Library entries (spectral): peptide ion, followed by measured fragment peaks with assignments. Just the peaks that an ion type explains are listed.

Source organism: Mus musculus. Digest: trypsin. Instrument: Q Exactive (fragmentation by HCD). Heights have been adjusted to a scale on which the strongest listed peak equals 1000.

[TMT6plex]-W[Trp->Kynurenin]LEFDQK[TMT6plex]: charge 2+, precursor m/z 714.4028
120.081, 61 [immonium F]
230.170, 1000 [whole tag]
376.276, 268 [y1+]
420.245, 453 [b1+]
486.325, 68 [y2-H2O+]
487.307, 119 [y2-NH3+]
504.335, 439 [y2+]
533.330, 149 [b2+]
619.362, 70 [y3+]
634.378, 40 [a3+]
662.372, 203 [b3+]
766.430, 89 [y4+]
781.445, 24 [a4+]
809.437, 40 [b4+]
895.473, 60 [y5+]
924.468, 201 [b5+]
1008.557, 65 [y6+]
How sure: 0.90

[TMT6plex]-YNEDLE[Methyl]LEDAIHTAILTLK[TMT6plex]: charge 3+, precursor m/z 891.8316
110.072, 883 [immonium H]
136.076, 69 [immonium Y]
221.104, 115 [int HT-H2O]
230.171, 767 [whole tag]
239.114, 213 [int HT]
243.134, 101 [int LE]
251.151, 39 [int IH]
358.160, 120 [int EDL]
365.239, 63 [a1+]
376.276, 1000 [y1+]
489.360, 327 [y2+]
507.278, 62 [b2+]
554.359, 116 [y8-H2O++]
590.407, 486 [y3+]
636.319, 81 [b3+]
703.492, 462 [y4+]
751.347, 399 [b4+]
816.572, 153 [y5+]
864.430, 454 [b5+]
884.935, 63 [b13-H2O++]
885.432, 149 [b13-NH3++]
887.615, 228 [y6+]
920.951, 71 [b14-NH3++]
988.661, 170 [y7+]
1007.490, 558 [b6+]
1120.569, 98 [b7+]
1364.639, 174 [b9+]
1435.677, 146 [b10+]
1548.752, 79 [b11+]
How sure: 0.90